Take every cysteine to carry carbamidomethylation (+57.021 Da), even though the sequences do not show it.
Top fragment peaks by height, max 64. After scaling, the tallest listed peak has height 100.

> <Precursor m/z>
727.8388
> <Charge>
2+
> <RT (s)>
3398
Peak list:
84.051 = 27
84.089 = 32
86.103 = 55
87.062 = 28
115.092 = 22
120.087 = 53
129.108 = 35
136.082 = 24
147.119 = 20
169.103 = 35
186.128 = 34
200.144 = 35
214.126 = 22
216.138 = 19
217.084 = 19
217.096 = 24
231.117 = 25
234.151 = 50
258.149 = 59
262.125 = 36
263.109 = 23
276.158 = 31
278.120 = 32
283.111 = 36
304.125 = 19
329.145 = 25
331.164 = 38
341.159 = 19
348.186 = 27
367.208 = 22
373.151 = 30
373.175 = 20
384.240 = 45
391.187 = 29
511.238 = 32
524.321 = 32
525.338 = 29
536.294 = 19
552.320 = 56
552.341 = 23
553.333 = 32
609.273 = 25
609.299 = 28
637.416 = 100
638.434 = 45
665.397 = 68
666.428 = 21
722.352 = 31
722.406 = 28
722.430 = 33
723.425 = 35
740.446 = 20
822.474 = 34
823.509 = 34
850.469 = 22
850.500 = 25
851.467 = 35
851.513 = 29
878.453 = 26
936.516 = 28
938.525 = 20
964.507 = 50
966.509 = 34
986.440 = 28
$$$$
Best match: AATDSMGVIAFDEK (90%)
Mods: none; Molecular formula: C62H99N15O23S; Theoretical neutral mass: 1453.6759 Da; Intensity explained: 15%; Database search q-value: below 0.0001; Protein match: Tryptophan--tRNA ligase (trpS, P56396); Position in protein: 223-236; Taxon: Helicobacter pylori; Measured neutral mass: 1453.663 Da
Annotation:
258.15  y_2-H2O
722.35  y_6
276.16  y_2
391.19  y_3
609.30  y_5
878.45  y_8
115.09  a_2
373.18  y_3-H2O
147.12  y_1
216.14  a_3
341.16  b_4-H2O
Likely interfering peptide: NLRPAIGQNVEFNVDYNSK, charge 3, m/z 726.70; its peaks: y_2 234.15, y_3 348.19, b_3 384.24, b_7 722.43, b_8 850.50

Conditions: The sample: organism: Helicobacter pylori. For digestion, trypsin was used.